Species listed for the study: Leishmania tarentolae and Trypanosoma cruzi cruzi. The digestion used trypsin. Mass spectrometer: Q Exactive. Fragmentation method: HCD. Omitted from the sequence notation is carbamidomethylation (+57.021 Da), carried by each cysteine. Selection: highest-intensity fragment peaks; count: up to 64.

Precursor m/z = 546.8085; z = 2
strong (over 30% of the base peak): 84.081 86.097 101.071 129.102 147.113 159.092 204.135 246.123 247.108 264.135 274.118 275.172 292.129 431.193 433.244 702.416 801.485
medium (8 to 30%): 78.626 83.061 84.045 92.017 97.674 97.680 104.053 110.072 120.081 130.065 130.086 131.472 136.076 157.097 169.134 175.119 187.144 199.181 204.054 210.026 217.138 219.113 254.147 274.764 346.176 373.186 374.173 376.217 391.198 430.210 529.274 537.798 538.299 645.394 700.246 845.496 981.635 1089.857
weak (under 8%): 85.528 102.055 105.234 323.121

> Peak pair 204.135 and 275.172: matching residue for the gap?
A gap of 71.037 fits alanine (A), residue mass 71.037.

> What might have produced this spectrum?
QYVGVLGTAGK
Confidence in the match: confident, 99%
Close rivals: nothing close

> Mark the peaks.
* 147.113 = y1
* 204.135 = y2
* 275.172 = y3
* 376.217 = y4
* 433.244 = y5
* 645.394 = y7
* 702.416 = y8
* 801.485 = y9
* 292.129 = b2
* 391.198 = b3
* 129.102 = y1-H2O
* 130.086 = y1-NH3
* 274.118 = b2-H2O
* 373.186 = b3-H2O
* 374.173 = b3-NH3
* 430.210 = b4-H2O
* 431.193 = b4-NH3
* 529.274 = b5-H2O
* 101.071 = a1
* 264.135 = a2
* 537.798 = p-H2O²⁺
* 538.299 = p-NH3²⁺
* 157.097 = internal-VG
* 84.045 = Imm-Q-NH3
* 84.081 = Imm-K-NH3
* 86.097 = Imm-L/I
* 136.076 = Imm-Y